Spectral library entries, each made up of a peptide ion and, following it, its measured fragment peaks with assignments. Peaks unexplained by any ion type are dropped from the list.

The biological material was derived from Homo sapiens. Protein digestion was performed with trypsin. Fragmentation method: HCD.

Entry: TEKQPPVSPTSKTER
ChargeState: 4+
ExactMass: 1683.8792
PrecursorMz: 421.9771
ms2:
  175.119: 725  # y1
  203.102: 248  # a2
  231.098: 175  # b2
  284.161: 174  # int PVS
  304.162: 166  # y2
  359.193: 167  # b3
  361.194: 197  # y6^2+
  400.717: 183  # y7-18^2+
  405.208: 274  # y3
  409.721: 862  # y7^2+
  444.229: 203  # y8-18^2+
  453.237: 1000  # y8^2+
  469.240: 213  # b4-18
  487.251: 712  # b4
  533.304: 256  # y4
  551.297: 313  # y10^2+
  584.304: 302  # b5
  599.822: 244  # y11^2+
  620.335: 770  # y5
  721.384: 585  # y6
  818.433: 725  # y7
  905.466: 641  # y8
  1004.534: 171  # y9
Conf.: confident

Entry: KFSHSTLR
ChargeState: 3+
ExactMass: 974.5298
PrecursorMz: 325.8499
ms2:
  110.072: 474  # immonium H
  120.081: 280  # immonium F
  158.092: 44  # y1-17
  175.119: 279  # y1
  197.104: 89  # int SH-28
  207.112: 131  # int FS-28
  225.098: 207  # int SH
  235.107: 64  # int FS
  242.121: 165  # b4-17^2+
  250.634: 51  # b4^2+
  259.144: 37  # b2-17
  271.176: 64  # y2-17
  288.203: 190  # y2
  298.169: 470  # y5-18^2+
  307.174: 702  # y5^2+
  319.846: 37  # p-18^3+
  320.174: 365  # p-17^3+
  341.684: 307  # y6-18^2+
  350.690: 437  # y6^2+
  354.156: 92  # int FSH-18
  372.165: 57  # int FSH
  389.250: 370  # y3
  415.218: 327  # y7-18^2+
  424.224: 455  # y7^2+
  458.272: 80  # y4-18
  476.282: 1000  # y4
  595.330: 49  # y5-18
  613.340: 198  # y5
  700.373: 83  # y6
Conf.: confident